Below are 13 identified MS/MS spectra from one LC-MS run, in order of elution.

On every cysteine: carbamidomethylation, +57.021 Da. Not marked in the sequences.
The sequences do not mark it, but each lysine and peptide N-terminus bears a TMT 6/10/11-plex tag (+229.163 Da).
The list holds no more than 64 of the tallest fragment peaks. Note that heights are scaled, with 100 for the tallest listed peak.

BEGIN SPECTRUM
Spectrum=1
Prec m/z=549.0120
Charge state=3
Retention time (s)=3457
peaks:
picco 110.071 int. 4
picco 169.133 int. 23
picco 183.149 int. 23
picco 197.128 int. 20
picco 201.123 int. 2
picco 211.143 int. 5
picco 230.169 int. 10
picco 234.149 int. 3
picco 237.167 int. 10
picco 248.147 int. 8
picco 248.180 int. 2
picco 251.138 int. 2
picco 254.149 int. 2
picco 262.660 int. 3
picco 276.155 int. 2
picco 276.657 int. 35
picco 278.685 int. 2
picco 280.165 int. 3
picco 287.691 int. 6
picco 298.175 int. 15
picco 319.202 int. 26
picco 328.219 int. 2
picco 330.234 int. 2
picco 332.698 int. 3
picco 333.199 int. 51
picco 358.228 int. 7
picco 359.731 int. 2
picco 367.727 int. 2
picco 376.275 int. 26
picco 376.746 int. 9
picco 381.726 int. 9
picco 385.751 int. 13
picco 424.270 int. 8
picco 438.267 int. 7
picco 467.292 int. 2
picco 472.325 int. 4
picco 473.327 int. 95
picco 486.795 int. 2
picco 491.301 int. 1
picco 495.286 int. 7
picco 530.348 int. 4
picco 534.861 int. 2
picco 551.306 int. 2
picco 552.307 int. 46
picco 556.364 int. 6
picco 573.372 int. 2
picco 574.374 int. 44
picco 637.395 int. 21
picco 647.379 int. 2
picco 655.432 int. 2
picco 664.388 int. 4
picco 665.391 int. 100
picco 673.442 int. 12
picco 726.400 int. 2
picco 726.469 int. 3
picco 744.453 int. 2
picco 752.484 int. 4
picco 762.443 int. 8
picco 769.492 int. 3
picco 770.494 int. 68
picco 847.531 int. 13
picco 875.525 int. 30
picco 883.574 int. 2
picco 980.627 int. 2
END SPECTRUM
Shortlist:
  QHGIPIPVTPK: near certain, 99%
Theoretical neutral mass: 1644.0129 Da; Error: +0.8 ppm; Protein's organism: Felis catus; Stretches of unproven order: none
Fragment ions: y1 376.275, y2 473.327, y2++ 237.167, y3 574.374, y3++ 287.691, y4 673.442, y5 770.494, y5++ 385.751, y6 883.574, y7 980.627, b1 358.228, b2 495.286, b2++ 248.147, b3 552.307, b3++ 276.657, b4 665.391, b4++ 333.199, b5 762.443, b5++ 381.726, b6 875.525, b6++ 438.267, b7++ 486.795, y3-H2O 556.364, y3-H2O++ 278.685, y4-H2O 655.432, y4-H2O++ 328.219, y5-H2O 752.484, y5-H2O++ 376.746, b4-H2O 647.379, a1 330.234, a2 467.292, a4 637.395, a6 847.531, int(PV-CO) 169.133, int(IP-CO) 183.149, int(PV) 197.128, int(VT) 201.123, int(IP) 211.143, int(PVT-H2O) 280.165, int(PVT) 298.175, imm H 110.071, cleaved tag 230.169

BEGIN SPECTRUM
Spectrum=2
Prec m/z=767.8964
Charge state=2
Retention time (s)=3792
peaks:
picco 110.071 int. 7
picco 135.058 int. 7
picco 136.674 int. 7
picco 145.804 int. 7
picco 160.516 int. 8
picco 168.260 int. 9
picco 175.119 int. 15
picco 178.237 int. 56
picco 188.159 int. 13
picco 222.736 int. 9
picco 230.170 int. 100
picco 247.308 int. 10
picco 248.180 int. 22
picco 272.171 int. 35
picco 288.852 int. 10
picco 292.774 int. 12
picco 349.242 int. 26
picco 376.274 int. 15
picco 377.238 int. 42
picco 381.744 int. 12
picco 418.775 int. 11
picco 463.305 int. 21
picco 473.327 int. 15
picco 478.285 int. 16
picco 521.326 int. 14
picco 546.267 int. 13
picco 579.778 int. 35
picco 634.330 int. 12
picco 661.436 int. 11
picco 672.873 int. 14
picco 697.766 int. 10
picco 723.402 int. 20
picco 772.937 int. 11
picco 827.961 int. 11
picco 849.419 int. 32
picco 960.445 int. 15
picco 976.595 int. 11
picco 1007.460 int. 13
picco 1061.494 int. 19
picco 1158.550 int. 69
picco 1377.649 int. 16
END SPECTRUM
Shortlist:
  FPPDNTAPYGAR: very likely, 90%
Theoretical neutral mass: 1533.7779 Da; Error: +0.2 ppm; Protein's organism: Felis catus; Stretches of unproven order: P3-D4, N5-T6, A7-A11
Fragment ions: y1 175.119, y6 634.330, y8 849.419, y10 1061.494, y11 1158.550, y11++ 579.778, b1 377.238, y5-NH3 546.267, a1 349.242, cleaved tag 230.170

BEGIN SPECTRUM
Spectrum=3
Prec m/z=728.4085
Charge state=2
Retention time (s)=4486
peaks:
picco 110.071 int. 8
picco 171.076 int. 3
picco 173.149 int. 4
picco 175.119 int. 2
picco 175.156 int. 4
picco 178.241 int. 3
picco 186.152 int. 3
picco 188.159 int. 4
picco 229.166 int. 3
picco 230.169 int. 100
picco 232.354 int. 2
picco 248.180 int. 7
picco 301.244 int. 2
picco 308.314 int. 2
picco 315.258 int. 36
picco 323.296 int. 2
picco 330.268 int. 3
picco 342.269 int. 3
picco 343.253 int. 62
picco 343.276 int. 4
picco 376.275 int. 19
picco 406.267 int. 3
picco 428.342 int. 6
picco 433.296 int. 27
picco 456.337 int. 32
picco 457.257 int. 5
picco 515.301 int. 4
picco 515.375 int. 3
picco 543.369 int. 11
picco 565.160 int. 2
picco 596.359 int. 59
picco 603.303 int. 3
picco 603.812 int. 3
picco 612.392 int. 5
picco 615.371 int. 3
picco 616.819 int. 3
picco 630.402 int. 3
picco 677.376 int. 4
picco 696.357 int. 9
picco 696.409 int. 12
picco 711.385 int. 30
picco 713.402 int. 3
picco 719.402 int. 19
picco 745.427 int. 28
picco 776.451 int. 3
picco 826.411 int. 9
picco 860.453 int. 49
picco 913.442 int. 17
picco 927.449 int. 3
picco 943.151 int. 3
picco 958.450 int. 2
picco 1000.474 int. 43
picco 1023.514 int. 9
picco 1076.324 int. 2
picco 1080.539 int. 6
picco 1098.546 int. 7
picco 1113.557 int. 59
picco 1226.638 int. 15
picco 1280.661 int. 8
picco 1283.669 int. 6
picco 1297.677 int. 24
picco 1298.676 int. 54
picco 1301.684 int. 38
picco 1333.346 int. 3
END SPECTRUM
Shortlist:
  ILSSDDYGK: near certain, 99%
Theoretical neutral mass: 1454.8023 Da; Error: +0.1 ppm; Protein's organism: Felis catus; Stretches of unproven order: none
Fragment ions: y1 376.275, y2 433.296, y3 596.359, y4 711.385, y5 826.411, y6 913.442, y7 1000.474, y8 1113.557, b1 343.253, b2 456.337, b3 543.369, b4 630.402, b5 745.427, b6 860.453, b7 1023.514, b8 1080.539, b4-H2O 612.392, a1 315.258, a2 428.342, a3 515.375, precursor-H2O++ 719.402, cleaved tag 230.169

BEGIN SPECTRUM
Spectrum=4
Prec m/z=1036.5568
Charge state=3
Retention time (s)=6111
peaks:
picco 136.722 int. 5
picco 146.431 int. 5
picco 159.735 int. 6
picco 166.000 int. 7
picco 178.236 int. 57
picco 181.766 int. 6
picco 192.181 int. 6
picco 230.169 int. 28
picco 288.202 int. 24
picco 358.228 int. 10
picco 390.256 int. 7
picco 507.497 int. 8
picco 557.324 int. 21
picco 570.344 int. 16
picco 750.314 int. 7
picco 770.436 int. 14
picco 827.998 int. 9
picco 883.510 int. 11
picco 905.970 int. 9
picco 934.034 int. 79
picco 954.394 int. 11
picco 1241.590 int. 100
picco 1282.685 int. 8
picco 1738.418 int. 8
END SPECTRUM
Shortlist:
  QAQVNLTVVDKPDPPAGTPCASDIR: very likely, 90%
Theoretical neutral mass: 3106.6487 Da; Error: -0.0 ppm; Protein's organism: Felis catus; Stretches of unproven order: A2-Q3, V4-N5, T7-D10, P12-D13, P14-D23, I24-R25
Fragment ions: y2 288.202, y12 1241.590, y15++ 905.970, b1 358.228, b3 557.324, b5 770.436, b6 883.510, b11++ 827.998, b13++ 934.034, int(DKP) 570.344, cleaved tag 230.169

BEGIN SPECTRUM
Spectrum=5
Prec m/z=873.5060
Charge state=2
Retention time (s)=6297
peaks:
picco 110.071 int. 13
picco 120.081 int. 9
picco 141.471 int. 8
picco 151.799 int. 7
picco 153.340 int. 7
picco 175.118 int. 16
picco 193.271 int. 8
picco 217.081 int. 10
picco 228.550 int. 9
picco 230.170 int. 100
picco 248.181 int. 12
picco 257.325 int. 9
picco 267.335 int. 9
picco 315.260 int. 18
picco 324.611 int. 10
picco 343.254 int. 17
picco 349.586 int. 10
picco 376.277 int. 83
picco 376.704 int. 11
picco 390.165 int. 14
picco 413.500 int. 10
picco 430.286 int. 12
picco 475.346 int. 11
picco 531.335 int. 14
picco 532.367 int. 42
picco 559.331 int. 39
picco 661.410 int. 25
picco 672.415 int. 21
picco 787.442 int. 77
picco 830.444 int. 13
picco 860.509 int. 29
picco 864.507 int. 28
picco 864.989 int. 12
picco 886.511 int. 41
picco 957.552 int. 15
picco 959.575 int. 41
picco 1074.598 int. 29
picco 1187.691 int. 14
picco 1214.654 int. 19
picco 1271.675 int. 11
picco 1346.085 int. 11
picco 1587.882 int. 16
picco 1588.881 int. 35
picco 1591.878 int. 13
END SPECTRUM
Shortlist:
  LSEIDVAQEGVK: near certain, 99%
Theoretical neutral mass: 1744.9977 Da; Error: -0.1 ppm; Stretches of unproven order: none
Fragment ions: y1 376.277, y2 475.346, y3 532.367, y4 661.410, y6 860.509, y7 959.575, y8 1074.598, y9 1187.691, b1 343.254, b2 430.286, b3 559.331, b4 672.415, b5 787.442, b6 886.511, b7 957.552, b9 1214.654, b10 1271.675, a1 315.260, a3 531.335, precursor-H2O++ 864.507, precursor-NH3++ 864.989, int(SE) 217.081, cleaved tag 230.170

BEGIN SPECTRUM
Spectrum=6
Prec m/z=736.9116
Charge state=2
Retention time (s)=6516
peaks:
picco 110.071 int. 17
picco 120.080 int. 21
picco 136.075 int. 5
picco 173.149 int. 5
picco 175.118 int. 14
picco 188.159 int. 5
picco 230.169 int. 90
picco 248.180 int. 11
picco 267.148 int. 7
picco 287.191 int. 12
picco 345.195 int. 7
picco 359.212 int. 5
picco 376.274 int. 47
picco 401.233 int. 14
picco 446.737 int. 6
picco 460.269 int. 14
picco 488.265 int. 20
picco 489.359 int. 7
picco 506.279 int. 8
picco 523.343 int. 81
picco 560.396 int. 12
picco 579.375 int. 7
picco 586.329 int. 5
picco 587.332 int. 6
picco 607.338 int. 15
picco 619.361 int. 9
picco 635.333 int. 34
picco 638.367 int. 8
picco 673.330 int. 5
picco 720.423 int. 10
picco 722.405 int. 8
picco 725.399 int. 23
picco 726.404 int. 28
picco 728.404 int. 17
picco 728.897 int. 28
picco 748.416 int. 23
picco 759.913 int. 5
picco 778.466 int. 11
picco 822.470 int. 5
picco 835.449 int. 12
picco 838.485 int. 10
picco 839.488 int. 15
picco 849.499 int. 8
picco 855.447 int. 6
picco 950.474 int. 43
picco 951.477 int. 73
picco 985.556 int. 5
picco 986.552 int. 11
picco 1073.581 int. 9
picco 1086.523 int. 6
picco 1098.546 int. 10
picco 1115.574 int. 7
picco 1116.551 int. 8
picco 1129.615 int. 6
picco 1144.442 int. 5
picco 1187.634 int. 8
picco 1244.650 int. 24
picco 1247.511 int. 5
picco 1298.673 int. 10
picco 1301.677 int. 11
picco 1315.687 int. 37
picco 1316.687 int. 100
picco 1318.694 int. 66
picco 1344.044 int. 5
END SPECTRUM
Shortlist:
  GNSFISDFK: near certain, 99%
Theoretical neutral mass: 1471.8077 Da; Error: +0.7 ppm; Protein's organism: Felis catus; Stretches of unproven order: none
Fragment ions: y1 376.274, y2 523.343, y3 638.367, y4 725.399, y5 838.485, y6 985.556, b1 287.191, b2 401.233, b3 488.265, b4 635.333, b5 748.416, b6 835.449, b7 950.474, a3 460.269, a4 607.338, a5 720.423, imm F 120.080, cleaved tag 230.169

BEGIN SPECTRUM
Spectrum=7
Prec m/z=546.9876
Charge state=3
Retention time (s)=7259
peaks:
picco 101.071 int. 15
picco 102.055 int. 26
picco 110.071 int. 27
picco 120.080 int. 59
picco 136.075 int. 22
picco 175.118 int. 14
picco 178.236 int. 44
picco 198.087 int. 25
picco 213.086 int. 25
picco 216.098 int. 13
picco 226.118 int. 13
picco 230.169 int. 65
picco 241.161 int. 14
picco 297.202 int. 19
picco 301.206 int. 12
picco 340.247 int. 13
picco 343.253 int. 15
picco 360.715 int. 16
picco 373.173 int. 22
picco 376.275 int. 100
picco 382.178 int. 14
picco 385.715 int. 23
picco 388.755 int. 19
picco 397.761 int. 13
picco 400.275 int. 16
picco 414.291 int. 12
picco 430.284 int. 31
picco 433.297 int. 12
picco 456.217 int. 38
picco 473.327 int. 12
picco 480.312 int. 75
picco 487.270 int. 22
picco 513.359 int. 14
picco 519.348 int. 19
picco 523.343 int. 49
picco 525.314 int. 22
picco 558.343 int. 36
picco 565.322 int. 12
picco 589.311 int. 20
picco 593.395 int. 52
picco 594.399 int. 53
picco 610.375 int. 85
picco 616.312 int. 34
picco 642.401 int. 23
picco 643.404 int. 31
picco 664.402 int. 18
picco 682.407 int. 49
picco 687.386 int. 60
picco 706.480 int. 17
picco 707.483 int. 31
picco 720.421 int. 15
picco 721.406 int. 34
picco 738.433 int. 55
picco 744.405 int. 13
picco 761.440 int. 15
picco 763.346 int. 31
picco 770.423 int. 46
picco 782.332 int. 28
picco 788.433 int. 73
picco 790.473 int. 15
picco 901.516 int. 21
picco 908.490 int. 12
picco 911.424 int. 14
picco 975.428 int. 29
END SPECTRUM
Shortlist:
  SLQETIQSFK: near certain, 98%
Theoretical neutral mass: 1637.9394 Da; Error: +0.9 ppm; Protein's organism: Felis catus; Stretches of unproven order: S1-L2
Fragment ions: y1 376.275, y2 523.343, y3 610.375, y4 738.433, b2 430.284, b3 558.343, b4 687.386, b5 788.433, b6 901.516, y4-H2O 720.421, y4-NH3 721.406, y4-H2O++ 360.715, b5-H2O 770.423, imm Q 101.071, imm E 102.055, imm F 120.080, cleaved tag 230.169

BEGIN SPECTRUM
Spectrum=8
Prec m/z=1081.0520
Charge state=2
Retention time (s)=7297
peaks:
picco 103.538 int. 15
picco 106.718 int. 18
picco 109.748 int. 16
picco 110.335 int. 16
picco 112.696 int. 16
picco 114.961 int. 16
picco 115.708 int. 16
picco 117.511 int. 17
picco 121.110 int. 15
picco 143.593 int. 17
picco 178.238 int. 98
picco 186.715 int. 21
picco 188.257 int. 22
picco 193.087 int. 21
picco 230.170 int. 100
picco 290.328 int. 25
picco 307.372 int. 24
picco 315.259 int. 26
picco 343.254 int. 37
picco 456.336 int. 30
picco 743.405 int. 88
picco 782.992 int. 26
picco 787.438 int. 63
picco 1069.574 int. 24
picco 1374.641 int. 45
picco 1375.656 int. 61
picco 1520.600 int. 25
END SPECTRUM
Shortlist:
  LLSEDPANYADAPTEGIR: very likely, 90%
Theoretical neutral mass: 2160.0902 Da; Error: -0.3 ppm; Protein's organism: Felis catus; Stretches of unproven order: S3-D5, P6-N8, Y9-D11, A12-R18
Fragment ions: y7 743.405, b1 343.254, b2 456.336, b5 787.438, b8 1069.574, a1 315.259, cleaved tag 230.170

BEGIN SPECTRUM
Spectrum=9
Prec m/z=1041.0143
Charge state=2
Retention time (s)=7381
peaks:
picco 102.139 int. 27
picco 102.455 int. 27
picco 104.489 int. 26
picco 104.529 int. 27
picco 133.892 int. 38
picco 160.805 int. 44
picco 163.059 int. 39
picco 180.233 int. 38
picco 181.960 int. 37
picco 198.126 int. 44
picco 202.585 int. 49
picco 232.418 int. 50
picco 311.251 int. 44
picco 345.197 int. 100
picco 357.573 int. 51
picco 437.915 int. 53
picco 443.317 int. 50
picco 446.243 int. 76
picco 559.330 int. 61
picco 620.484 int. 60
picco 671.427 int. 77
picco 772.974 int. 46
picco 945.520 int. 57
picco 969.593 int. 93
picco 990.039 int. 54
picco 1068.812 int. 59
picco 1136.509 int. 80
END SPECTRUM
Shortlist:
  DTINTSCDIELLAACR: very likely, 90%
Theoretical neutral mass: 2080.0132 Da; Error: +0.4 ppm; Protein's organism: Felis catus; Stretches of unproven order: N4-D8, I9-R16
Fragment ions: y8 945.520, b1 345.197, b2 446.243, b3 559.330, b8 1136.509

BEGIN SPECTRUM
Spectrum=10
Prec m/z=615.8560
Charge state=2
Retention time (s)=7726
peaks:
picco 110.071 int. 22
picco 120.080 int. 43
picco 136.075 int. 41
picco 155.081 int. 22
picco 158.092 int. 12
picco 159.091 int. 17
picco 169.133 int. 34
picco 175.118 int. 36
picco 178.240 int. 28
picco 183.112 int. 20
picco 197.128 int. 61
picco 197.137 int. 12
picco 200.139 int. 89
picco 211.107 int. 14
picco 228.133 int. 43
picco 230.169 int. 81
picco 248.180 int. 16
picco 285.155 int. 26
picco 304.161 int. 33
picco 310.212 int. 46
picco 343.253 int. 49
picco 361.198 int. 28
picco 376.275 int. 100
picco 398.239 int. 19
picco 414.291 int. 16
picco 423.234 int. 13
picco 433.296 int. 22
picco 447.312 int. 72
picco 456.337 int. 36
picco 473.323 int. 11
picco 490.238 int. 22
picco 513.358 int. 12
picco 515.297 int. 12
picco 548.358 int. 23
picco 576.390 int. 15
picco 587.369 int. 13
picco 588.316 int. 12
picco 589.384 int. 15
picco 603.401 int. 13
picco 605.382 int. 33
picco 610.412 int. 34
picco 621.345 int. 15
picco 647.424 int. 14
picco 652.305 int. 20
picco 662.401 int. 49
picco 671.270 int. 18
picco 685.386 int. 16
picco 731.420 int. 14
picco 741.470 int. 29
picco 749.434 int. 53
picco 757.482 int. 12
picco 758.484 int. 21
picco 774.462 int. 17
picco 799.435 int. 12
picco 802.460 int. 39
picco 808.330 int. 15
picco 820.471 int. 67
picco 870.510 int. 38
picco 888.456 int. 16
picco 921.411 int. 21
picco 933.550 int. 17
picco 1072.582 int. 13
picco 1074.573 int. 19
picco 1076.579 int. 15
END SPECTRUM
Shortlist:
  LAVLDEWR: near certain, 99%
Theoretical neutral mass: 1229.6971 Da; Error: +0.3 ppm; Protein's organism: Felis catus; Stretches of unproven order: L4-D5
Fragment ions: y1 175.118, y2 361.198, y3 490.238, y7 888.456, b1 343.253, b2 414.291, b3 513.358, b5 741.470, b6 870.510, y1-NH3 158.092, imm W 159.091, cleaved tag 230.169

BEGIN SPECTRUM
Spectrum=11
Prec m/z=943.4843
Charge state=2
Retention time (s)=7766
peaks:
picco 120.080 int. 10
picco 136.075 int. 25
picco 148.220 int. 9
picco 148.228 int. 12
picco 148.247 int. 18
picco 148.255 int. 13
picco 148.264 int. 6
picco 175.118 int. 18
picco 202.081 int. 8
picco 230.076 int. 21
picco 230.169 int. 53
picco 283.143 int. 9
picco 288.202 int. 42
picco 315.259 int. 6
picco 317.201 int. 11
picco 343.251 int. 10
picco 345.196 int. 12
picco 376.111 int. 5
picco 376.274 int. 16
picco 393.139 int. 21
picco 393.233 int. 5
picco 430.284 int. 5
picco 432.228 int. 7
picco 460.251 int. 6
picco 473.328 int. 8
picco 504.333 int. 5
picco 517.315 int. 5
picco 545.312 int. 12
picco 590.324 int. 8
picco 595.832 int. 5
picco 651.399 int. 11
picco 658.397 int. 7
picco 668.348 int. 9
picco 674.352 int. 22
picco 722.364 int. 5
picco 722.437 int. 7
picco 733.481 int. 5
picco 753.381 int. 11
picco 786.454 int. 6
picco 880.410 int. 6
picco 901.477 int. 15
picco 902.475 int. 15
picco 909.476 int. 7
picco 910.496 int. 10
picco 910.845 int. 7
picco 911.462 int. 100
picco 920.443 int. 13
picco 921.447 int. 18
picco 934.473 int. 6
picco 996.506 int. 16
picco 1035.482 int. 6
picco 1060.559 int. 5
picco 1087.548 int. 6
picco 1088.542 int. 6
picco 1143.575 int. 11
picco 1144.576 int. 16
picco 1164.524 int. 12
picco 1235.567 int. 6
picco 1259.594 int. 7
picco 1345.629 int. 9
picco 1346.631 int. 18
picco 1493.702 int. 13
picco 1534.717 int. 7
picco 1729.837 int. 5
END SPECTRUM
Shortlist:
  SIEDMTEEAFQK: very likely, 90%
Theoretical neutral mass: 1884.9545 Da; Error: -0.2 ppm; Protein's organism: Felis catus; Stretches of unproven order: E3-D4, M5-E7
Fragment ions: y1 376.274, y2 504.333, y3 651.399, y4 722.437, b1 317.201, b2 430.284, b4 674.352, b7 1035.482, b8 1164.524, b9 1235.567, precursor-H2O++ 934.473, imm F 120.080, cleaved tag 230.169

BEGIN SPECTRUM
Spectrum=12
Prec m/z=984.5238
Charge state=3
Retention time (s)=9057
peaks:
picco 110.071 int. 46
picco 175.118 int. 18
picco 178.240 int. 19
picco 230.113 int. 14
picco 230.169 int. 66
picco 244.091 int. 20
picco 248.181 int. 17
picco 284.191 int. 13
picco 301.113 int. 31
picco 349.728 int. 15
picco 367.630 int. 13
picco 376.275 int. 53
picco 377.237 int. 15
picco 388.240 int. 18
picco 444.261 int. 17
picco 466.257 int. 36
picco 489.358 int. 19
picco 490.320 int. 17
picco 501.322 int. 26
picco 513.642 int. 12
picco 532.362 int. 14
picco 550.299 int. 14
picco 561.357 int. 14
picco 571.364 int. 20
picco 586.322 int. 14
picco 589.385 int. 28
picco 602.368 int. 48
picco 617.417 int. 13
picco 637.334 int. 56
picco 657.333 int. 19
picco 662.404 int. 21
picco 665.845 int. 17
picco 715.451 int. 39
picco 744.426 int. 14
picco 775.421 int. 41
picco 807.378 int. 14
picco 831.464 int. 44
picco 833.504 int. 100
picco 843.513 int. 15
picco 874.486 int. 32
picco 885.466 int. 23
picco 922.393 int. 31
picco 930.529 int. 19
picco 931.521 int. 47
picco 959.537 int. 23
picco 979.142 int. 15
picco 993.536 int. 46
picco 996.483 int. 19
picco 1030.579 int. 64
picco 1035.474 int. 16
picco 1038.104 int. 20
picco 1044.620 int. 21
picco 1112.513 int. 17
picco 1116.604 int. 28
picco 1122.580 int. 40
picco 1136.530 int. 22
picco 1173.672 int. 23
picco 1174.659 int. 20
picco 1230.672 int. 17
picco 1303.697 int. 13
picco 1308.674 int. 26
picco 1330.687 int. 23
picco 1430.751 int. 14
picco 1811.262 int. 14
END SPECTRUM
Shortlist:
  LEVGM[Oxidation]VGVNEGLISSVECPFGGVK: near certain, 99%
Theoretical neutral mass: 2950.5550 Da; Error: -1.8 ppm; Protein's organism: Felis catus; Stretches of unproven order: L1-V3, G4-M5, G7-V8, N9-G11, L12-S14, S15-V16, P19-F20, G22-V23
Fragment ions: y1 376.275, y3 532.362, y4 589.385, y6 833.504, y7 993.536, y8 1122.580, y10 1308.674, b3 571.364, b5 775.421, b6 874.486, b8 1030.579, b11 1330.687, int(NEG) 301.113, cleaved tag 230.169
Likely interfering peptide: GTITIQDTGIGMTQEELVSNLGTIAR (3+, m/z 983.19): y1 175.118, b2 388.240, b3 501.322, b4 602.368, b5 715.451, y8 831.464, b6 843.513, y9 930.529, b9 1116.604

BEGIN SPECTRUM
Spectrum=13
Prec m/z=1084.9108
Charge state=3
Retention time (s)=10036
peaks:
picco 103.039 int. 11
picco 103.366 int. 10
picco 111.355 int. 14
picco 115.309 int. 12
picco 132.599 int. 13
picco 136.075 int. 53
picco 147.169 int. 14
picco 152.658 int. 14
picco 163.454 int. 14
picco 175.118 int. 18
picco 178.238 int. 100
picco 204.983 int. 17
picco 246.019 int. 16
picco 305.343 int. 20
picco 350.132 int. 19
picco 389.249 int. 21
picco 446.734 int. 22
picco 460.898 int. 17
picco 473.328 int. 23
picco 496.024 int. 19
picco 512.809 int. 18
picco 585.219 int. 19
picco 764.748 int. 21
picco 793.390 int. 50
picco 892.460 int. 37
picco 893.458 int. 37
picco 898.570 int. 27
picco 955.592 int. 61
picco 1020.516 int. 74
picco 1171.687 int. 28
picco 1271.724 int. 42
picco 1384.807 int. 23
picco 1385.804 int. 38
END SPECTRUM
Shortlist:
  YAVDDVQYADEIASVLTSQGPSVLLTLR: very likely, 90%
Theoretical neutral mass: 3251.7128 Da; Error: -0.7 ppm; Protein's organism: Felis catus; Stretches of unproven order: Y1-D5, Y8-V15, T17-Q19, P21-L25, T26-L27
Fragment ions: y1 175.118, y3 389.249, y8 898.570, y9 955.592, y12 1271.724, y13 1384.807, b5 793.390, b6 892.460, b7 1020.516, int(YAD) 350.132, imm Y 136.075, b6 isotope 893.458, y13 isotope 1385.804

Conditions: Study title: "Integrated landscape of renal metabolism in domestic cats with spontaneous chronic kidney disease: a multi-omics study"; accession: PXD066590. The biological material was derived from Felis catus. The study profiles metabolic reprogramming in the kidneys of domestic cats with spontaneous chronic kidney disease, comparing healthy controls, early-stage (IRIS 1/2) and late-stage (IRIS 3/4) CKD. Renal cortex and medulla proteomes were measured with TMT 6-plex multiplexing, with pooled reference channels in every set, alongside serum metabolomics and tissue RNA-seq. Recorded for this sample: material: kidney cortex. The digesting enzyme was trypsin. Data acquired on Orbitrap Fusion Lumos.